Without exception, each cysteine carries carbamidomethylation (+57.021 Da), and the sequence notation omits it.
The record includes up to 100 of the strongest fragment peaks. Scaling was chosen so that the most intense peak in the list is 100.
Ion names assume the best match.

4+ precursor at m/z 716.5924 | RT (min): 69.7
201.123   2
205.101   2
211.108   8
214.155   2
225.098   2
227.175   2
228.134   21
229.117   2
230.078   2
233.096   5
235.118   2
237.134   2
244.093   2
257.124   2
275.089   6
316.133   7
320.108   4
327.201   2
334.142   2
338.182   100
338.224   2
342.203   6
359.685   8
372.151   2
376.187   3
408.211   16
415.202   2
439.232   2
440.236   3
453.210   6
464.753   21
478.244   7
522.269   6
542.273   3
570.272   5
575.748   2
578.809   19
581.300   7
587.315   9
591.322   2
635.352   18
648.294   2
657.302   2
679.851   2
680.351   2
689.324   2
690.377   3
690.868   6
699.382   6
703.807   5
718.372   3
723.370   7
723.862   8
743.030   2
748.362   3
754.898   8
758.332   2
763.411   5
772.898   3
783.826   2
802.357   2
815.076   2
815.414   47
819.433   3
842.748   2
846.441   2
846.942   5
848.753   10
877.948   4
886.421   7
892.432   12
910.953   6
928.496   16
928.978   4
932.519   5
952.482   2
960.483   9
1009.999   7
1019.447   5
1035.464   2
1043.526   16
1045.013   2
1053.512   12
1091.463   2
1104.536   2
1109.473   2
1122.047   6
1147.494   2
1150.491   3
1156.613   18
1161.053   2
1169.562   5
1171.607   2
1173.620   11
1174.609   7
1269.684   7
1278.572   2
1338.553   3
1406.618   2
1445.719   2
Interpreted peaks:
y2	338.182
y6	815.414
y7^2	464.753
y9^2	578.809
y10^2	635.352
y9	1156.613
y6^2	408.211
y8	1043.526
y7	928.496
y17^2	1053.512
y22^3	892.432
y21^3	848.753
y12-NH3^2	754.898
y5^2	359.685
y4	581.300
internal-MTT-H2O	316.133
y10	1269.684
internal-PHKD	478.244
y16^2	1009.999
y18^2	1122.047
y11^2	699.382
y11-NH3^2	690.868
y3	453.210
internal-ILD	342.203
y8^2	522.269
y12^2	763.411
internal-MT	233.096
y14^2	877.948
b3	320.108
y11-H2O^2	690.377
y5	718.372
y18^3	748.362
b12	1338.553
internal-HS	225.098
internal-DQ	244.093
internal-TTVH	439.232
b10-H2O	1091.463
internal-QQ	257.124
internal-IL	227.175
internal-DQQ	372.151
internal-PH	235.118
internal-MT-CO	205.101
y20^3	815.076
internal-LD	229.117
internal-ND	230.078
y17-NH3^2	1045.013
internal-VH	237.134
b10	1109.473
internal-TV	201.123
internal-MTT	334.142
b7	758.332
Putative peptide: GMMTTVHSYTNDQQILDLPHKDYR (prob. 99%)
PTMs: none | Elemental formula: C123H191N35O40S2 | Theoretical neutral mass: 2862.3429 Da | Taxon: Bacillus subtilis

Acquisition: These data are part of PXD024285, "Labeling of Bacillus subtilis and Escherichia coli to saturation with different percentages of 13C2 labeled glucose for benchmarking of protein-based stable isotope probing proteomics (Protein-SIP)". Organisms in this study: Escherichia coli and Bacillus subtilis subsp. subtilis 6051-HGW. Sample details: strain: ATCC 6051; material: cells; medium: Bacillus minimal medium with glucose; treatment: glucose-2-13C labeling; dose: 0% 13C2 glucose (natural abundance). The digestion used trypsin. MS2 spectra: HCD, acquired on Q Exactive Plus.